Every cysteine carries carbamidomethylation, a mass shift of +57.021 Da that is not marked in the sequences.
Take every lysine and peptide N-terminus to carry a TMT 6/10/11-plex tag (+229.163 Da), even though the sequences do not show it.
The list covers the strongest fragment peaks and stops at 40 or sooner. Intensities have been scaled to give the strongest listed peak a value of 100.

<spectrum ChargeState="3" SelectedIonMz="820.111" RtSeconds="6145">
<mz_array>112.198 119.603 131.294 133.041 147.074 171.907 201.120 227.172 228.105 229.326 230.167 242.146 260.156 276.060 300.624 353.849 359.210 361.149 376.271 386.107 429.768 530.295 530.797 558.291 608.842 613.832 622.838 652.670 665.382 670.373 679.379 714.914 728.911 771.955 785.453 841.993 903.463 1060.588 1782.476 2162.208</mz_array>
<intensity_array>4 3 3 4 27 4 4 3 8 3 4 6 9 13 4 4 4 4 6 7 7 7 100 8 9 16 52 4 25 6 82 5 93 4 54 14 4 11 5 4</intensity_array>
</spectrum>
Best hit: EAAKSDPSIVLLLQCDIQ
Reliability: 99%
Modified residues: only the fixed ones | Chemical formula: C102[13C]8H186N24[15N]2O34S | Share of listed intensity explained: 80% | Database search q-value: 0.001 | Source protein: Visinin-like protein 1 (Vsnl1, P62761) | Protein positions: 173-190 | Organism: Mus musculus | Measured neutral mass: 2457.311 Da
Ion assignments: 133.041 = Imm-C(cam); 147.074 = y1; 201.120 = internal SI; 227.172 = internal LL; 230.167 = tag ion; 242.146 = y2-H2O; 260.156 = y2; 276.060 = internal CD; 359.210 = b1; 429.768 = b4(2+); 530.797 = b6(2+); 613.832 = b8-H2O(2+); 622.838 = b8(2+); 670.373 = b9-H2O(2+); 679.379 = b9(2+); 728.911 = b10(2+); 785.453 = b11(2+); 841.993 = b12(2+); 1060.588 = b6

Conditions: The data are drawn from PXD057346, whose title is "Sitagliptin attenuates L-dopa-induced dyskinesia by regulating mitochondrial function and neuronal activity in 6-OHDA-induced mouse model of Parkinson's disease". The sample under study is from Mus musculus. Sample conditions: run type: fraction series; material: striatum; mixed conditions: vehicle + L-dopa and sitagliptin + L-dopa; fraction: fraction 01. The protease used was trypsin. Fragmentation was carried out by HCD, with Orbitrap Exploris 240 as the instrument.